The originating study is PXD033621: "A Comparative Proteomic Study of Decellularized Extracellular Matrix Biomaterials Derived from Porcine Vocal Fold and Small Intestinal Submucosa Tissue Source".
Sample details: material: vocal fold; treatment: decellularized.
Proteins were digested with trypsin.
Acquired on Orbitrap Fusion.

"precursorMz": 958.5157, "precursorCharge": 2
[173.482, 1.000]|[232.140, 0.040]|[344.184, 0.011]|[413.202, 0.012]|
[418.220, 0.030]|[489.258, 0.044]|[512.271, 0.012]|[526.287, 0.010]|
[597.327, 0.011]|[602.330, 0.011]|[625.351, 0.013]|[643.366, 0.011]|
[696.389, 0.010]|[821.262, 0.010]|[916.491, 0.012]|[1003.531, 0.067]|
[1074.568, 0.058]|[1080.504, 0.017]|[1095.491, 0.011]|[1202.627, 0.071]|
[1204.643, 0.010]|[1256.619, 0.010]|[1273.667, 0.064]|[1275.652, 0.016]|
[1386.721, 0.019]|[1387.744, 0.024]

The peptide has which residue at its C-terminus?
Arginine, written R.

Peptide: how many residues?
It has 18 residues.

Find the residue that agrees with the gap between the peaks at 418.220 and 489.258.
Difference 71.038, in line with alanine (A) (residue mass 71.037).

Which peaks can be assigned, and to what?
232.14  y2 +GR
418.22  y3 +W
489.26  y4 +A
916.49  y8
1003.53  y9 +S
1074.57  y10 +A
1202.63  y11 +Q
1273.67  y12 +A
643.37  b6
1256.62  y12-NH3
512.27  b5-H2O
625.35  b6-H2O
696.39  b7-H2O
344.18  int ITE

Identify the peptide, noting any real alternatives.
VSITELAQASNSLIAWGR
Estimated confidence: 99%